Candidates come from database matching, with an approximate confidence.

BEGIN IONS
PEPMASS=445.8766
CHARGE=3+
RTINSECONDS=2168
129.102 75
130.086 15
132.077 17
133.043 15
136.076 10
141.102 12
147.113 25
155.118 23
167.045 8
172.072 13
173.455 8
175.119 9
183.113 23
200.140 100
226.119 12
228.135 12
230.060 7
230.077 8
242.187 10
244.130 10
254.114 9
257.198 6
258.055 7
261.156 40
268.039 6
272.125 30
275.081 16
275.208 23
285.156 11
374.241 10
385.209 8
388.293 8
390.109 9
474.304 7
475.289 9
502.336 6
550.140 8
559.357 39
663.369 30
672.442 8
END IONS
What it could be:
- NC(cam)C(cam)DNLGNIKK (very high, 99%)
Monoisotopic mass: 1334.6071 Da
Intensity explained: 39%
Protein match: Enhanced serine sensitivity protein SseB (HMPREF0397_0422, D5RB37)
Organism: Fusobacterium nucleatum
Measured neutral mass: 1334.608 Da
Annotation:
m/z 129.10: y1-H2O
m/z 130.09: y1-NH3
m/z 133.04: immonium C(cam)
m/z 147.11: y1
m/z 257.20: y2-H2O
m/z 258.06: b2-NH3
m/z 275.08: b2
m/z 275.21: y2
m/z 285.16: internal-NLG
m/z 388.29: y3
m/z 390.11: internal-C(cam)DN
m/z 502.34: y4
m/z 550.14: b4
m/z 559.36: y5
m/z 672.44: y6

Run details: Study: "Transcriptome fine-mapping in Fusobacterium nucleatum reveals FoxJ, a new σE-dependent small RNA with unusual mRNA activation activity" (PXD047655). Derived from Fusobacterium nucleatum subsp. nucleatum ATCC 23726. The sample: strain: ATCC 23726; material: cells; genome: NZ_CP028109.1. Digestion protease: trypsin. Which instrument and fragmentation? Orbitrap Fusion and HCD.